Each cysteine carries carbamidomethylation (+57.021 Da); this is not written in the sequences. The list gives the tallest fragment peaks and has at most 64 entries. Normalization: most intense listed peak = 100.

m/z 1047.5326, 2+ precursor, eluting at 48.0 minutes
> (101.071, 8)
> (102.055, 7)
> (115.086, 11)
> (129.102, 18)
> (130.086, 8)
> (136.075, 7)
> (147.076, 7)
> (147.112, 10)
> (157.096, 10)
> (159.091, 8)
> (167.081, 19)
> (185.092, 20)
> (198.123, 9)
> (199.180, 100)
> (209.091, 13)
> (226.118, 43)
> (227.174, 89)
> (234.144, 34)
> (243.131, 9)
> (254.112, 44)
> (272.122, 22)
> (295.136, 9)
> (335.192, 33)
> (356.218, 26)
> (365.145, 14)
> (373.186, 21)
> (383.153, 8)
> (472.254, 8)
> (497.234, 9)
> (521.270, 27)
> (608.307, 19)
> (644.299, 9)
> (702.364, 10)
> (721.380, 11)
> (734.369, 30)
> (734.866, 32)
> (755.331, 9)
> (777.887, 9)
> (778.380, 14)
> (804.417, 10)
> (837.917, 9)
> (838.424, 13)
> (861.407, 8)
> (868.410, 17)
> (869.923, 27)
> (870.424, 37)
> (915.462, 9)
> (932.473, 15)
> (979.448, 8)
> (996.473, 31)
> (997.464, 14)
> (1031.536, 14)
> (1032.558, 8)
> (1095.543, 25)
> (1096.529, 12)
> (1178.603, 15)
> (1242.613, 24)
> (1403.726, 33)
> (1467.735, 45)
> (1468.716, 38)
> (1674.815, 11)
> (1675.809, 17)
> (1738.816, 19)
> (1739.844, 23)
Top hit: LLEPSSPQFVQM(ox)LSWTSK
Assignment confidence: near certain, 99%
Modifications: oxidation on M12; Monoisotopic mass: 2093.0503 Da; Error: +0.2 ppm; Intensity explained: 78%; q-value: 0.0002
Peaks accounted for:
> (101.071, 8) immonium Q
> (102.055, 7) immonium E
> (115.086, 11) unknown
> (129.102, 18) y1-H2O
> (130.086, 8) y1-NH3
> (136.075, 7) unknown
> (147.076, 7) unknown
> (147.112, 10) y1
> (157.096, 10) int(PS-CO)
> (159.091, 8) immonium W
> (167.081, 19) int(PS-H2O)
> (185.092, 20) int(PS)
> (198.123, 9) int(PQ-CO)
> (199.180, 100) a2
> (209.091, 13) unknown
> (226.118, 43) int(PQ)
> (227.174, 89) b2
> (234.144, 34) y2
> (243.131, 9) int(LE)
> (254.112, 44) int(PSS-H2O)
> (272.122, 22) int(PSS)
> (295.136, 9) unknown
> (335.192, 33) y3
> (356.218, 26) b3
> (365.145, 14) unknown
> (373.186, 21) int(PQF)
> (383.153, 8) unknown
> (472.254, 8) int(PQFV)
> (497.234, 9) int(PSSPQ)
> (521.270, 27) y4
> (608.307, 19) y5
> (644.299, 9) int(PSSPQF)
> (702.364, 10) y12-CH4SO^2+
> (721.380, 11) y6
> (734.369, 30) y12^2+
> (734.866, 32) y12^2+ isotope
> (755.331, 9) unknown
> (777.887, 9) y13^2+
> (778.380, 14) unknown
> (804.417, 10) y7-CH4SO
> (837.917, 9) unknown
> (838.424, 13) unknown
> (861.407, 8) y15-NH3^2+
> (868.410, 17) y7
> (869.923, 27) y15^2+
> (870.424, 37) y15^2+ isotope
> (915.462, 9) unknown
> (932.473, 15) y8-CH4SO
> (979.448, 8) y8-NH3
> (996.473, 31) y8
> (997.464, 14) unknown
> (1031.536, 14) unknown
> (1032.558, 8) unknown
> (1095.543, 25) y9
> (1096.529, 12) unknown
> (1178.603, 15) unknown
> (1242.613, 24) y10
> (1403.726, 33) y12-CH4SO
> (1467.735, 45) y12
> (1468.716, 38) unknown
> (1674.815, 11) unknown
> (1675.809, 17) unknown
> (1738.816, 19) y15
> (1739.844, 23) unknown

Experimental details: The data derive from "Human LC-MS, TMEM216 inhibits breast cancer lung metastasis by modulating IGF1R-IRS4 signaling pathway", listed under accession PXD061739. The sample was taken from Homo sapiens. The study examines how TMEM216 restrains breast cancer lung metastasis through IGF1R-IRS4 signaling. To find TMEM216-associated proteins, Flag-tagged TMEM216 was expressed in 293FT cells, affinity-purified, and the eluate was resolved by SDS-PAGE and analyzed by mass spectrometry. Only a single run is deposited. Recorded for this sample: strain: 293FT; material: cells; genotype: Flag-TMEM216 expression; treatment: Flag pull-down, bait TMEM216; extract: anti-Flag affinity eluate, SDS-PAGE gel band. Proteins were digested with trypsin. Instrument: Q Exactive, HCD.